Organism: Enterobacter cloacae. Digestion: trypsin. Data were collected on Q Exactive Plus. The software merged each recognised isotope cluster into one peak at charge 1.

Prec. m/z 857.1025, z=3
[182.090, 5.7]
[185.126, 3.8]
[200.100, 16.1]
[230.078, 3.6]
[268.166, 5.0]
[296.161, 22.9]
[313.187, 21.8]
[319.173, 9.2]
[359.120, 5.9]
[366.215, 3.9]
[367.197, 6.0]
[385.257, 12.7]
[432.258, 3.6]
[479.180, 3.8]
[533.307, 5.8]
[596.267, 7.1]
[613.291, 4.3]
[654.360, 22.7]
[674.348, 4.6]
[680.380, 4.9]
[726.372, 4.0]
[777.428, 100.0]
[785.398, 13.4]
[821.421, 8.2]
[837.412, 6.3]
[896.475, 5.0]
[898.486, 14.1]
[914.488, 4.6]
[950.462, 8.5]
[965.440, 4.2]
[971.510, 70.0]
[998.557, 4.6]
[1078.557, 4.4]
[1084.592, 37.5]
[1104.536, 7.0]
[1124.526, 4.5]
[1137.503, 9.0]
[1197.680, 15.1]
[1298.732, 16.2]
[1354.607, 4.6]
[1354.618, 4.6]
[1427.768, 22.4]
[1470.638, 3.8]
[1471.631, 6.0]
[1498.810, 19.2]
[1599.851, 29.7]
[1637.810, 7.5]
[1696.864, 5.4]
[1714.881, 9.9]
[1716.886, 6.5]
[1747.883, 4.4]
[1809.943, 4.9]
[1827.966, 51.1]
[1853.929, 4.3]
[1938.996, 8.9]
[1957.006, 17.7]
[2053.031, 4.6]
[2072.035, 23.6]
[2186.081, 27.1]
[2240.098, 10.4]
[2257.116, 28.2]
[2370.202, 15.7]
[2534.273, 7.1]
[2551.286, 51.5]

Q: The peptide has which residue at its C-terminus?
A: Arginine (R)

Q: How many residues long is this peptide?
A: 24 residues in total.

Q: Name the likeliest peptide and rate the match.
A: QALANDELDTAETLLGHPFTISGR
Confidence: 99%
Not ruled out: none

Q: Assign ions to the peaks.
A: 319.173: y3 +SGR, 432.258: y4 +I, 533.307: y5 +T, 680.380: y6 +F, 777.428: y7 +P, 914.488: y8 +H, 971.510: y9 +G, 1084.592: y10 +L, 1197.680: y11 +L, 1298.732: y12 +T, 1427.768: y13 +E, 1498.810: y14 +A, 1599.851: y15 +T, 1714.881: y16 +D, 1827.966: y17 +L, 1957.006: y18 +E, 2072.035: y19 +D, 2186.081: y20 +N, 2257.116: y21 +A, 2370.202: y22 +L, 313.187: b3 +QAL, 613.291: b6 +AND, 896.475: y8-H2O, 1696.864: y16-H2O, 1809.943: y17-H2O, 1938.996: y18-H2O, 2240.098: y21-NH3, 296.161: b3-NH3, 366.215: b4-H2O, 367.197: b4-NH3, 596.267: b6-NH3, 837.412: b8-H2O, 1124.526: b11-H2O, 1354.607: b13-H2O, 1637.810: b16-H2O, 230.078: internal-ND, 359.120: internal-NDE

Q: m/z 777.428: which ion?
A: mz=777.428; ion=y7; description=the last 7 residues (PFTISGR), charge 1+

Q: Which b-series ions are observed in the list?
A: b3 and b6.

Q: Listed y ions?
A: y3, y4, y5, y6, y7, y8, y9, y10, y11, y12, y13, y14, y15, y16, y17, y18, y19, y20, y21 and y22.

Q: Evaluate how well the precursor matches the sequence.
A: From the calculated m/z, 857.1013, an error of +1.4 ppm follows.